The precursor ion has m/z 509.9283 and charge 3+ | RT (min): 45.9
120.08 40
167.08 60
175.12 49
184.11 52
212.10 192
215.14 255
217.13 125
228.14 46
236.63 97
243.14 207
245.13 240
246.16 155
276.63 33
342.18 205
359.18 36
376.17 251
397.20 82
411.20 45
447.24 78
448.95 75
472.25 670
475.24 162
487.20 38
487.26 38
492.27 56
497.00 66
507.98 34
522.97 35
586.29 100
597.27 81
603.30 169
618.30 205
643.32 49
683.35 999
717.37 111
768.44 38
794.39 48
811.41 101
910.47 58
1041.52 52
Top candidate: LEPFMVQPNPEAR
Posterior probability: 0.99
Competing matches: n/a
Modified residues: none; Calculated mass: 1526.7551 Da; Protein: Tubby-related protein 3 (TULP3, O75386); Location: 44-56; Organism: Homo sapiens; Neutral mass: 1526.763 Da; Stretches of unproven order: L1-E2, P3-F4, P10-E11
Interpreted peaks:
y(1) +R 175.12
y(2) +A 246.16
y(4) +PE 472.25
y(4)^2 236.63
y(5) +N 586.29
y(6) +P 683.35
y(6)^2 342.18
y(7) +Q 811.41
y(8) +V 910.47
y(9) +M 1041.52
y(11)^2 +PF 643.32
b(2) +LE 243.14
b(5) +PFM 618.30
b(6) +V 717.37
y(7)-NH3 794.39
y(7)-H2O^2 397.20
a(2) 215.14
internal PN-CO 184.11
internal PN 212.10
internal PF-CO 217.13
internal VQ 228.14
internal PF 245.13
internal MVQ 359.18
internal PFM 376.17
internal PFMV 475.24
internal PFMVQ 603.30
imm F 120.08

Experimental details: The sample comes from Homo sapiens. Protease used: trypsin. Acquired with HCD fragmentation.